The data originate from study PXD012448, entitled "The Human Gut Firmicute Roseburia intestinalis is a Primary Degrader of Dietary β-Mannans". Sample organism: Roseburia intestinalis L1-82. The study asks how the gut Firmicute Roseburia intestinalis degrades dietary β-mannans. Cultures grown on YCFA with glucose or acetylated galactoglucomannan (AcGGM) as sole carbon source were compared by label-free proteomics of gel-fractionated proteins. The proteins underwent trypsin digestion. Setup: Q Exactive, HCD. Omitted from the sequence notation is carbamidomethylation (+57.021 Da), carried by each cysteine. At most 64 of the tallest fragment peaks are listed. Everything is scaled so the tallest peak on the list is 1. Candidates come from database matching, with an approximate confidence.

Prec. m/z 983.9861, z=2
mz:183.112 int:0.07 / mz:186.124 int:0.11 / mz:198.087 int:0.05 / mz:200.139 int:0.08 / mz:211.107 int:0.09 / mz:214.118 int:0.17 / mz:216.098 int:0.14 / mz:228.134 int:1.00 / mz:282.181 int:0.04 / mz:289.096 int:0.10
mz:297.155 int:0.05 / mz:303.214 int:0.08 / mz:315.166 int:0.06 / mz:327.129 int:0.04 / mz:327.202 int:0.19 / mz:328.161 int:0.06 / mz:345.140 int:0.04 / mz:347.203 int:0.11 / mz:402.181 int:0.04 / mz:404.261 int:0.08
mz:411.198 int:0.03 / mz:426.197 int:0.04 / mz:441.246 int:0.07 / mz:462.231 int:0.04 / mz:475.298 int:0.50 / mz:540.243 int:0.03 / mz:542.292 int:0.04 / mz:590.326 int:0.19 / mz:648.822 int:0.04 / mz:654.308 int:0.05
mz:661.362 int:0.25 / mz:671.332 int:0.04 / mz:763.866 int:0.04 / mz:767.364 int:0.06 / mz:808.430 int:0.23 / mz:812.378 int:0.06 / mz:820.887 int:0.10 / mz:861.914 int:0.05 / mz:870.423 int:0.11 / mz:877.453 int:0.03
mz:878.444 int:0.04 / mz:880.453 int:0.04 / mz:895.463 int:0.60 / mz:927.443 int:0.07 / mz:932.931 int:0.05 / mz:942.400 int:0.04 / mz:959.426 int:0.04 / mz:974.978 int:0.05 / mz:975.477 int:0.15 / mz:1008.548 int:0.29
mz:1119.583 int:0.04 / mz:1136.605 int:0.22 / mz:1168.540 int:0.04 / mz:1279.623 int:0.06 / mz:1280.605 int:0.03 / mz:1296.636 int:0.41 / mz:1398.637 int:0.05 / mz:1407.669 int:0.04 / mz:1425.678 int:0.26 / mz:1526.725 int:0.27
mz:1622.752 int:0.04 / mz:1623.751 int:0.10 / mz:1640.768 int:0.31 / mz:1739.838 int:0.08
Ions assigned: y2 at 303.214, y3 at 404.261, y4 at 475.298, y5 at 590.326, y6 at 661.362, y7 at 808.430, y8 at 895.463, y9 at 1008.548, y10 at 1136.605, y11 at 1296.636, y11++ at 648.822, y12 at 1425.678, y13 at 1526.725, y13++ at 763.866, y14 at 1640.768, y14++ at 820.887, y15 at 1739.838, y15++ at 870.423, y16++ at 927.443, b2 at 228.134, b3 at 327.202, b4 at 441.246, b5 at 542.292, b6 at 671.332, b8 at 959.426, y8-H2O at 877.453, y10-NH3 at 1119.583, y12-H2O at 1407.669, y14-H2O at 1622.752, y14-NH3 at 1623.751, y14-NH3++ at 812.378, y15-NH3++ at 861.914, b2-NH3 at 211.107, b6-NH3 at 654.308, b8-NH3 at 942.400, a2 at 200.139, p-H2O++ at 974.978, p-NH3++ at 975.477, int. NV-CO at 186.124, int. NT-H2O at 198.087, int. NV at 214.118, int. NT at 216.098, int. CQ at 289.096, int. VNT-H2O at 297.155, int. VNT at 315.166, int. NTE-H2O at 327.129, int. NVN at 328.161, int. NTE at 345.140, int. CQL at 402.181
Proposed peptide: INVNTECQLSFADATRK - very high
Explained intensity: 91%; Species: Roseburia intestinalis